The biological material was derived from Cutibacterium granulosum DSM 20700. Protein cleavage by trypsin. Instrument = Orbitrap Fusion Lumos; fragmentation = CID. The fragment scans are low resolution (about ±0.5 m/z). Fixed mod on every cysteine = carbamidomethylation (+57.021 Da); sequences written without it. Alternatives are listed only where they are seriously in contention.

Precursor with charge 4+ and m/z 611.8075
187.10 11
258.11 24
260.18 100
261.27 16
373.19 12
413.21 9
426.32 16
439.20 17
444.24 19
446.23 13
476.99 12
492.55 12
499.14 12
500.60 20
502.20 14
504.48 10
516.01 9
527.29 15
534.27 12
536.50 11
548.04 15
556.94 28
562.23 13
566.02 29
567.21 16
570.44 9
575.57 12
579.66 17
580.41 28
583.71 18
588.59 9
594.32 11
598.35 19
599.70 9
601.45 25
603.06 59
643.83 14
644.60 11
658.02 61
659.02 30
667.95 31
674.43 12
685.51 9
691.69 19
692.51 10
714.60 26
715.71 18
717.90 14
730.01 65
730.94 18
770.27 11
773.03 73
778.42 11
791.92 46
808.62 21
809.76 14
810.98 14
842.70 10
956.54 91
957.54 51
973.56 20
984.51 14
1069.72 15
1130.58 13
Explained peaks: 260.18 -> y2; 446.23 -> y4; 516.01 -> y9++; 658.02 -> y13++; 439.20 -> y13+++; 714.60 -> y14++; 808.62 -> y16++; 667.95 -> y19+++; 730.01 -> y21+++; 773.03 -> y22+++; 791.92 -> y23+++; 258.11 -> b3; 373.19 -> b4; 444.24 -> b5; 1130.58 -> b11; 566.02 -> b11++; 643.83 -> b13++; 842.70 -> b17++; 562.23 -> b17+++; 527.29 -> b6-H2O
Matches: {"AGEDATFHSTLVGGALRGEEADIK": "firm, 99%"}
Mods: none | Molecular formula: C104H166N30O38 | Error: +1.2 ppm | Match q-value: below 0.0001 | Protein match: Trigger factor (tig, U1FFQ4) | Protein positions: 208-231 | Taxon: Cutibacterium granulosum | Measured neutral mass: 2443.201 Da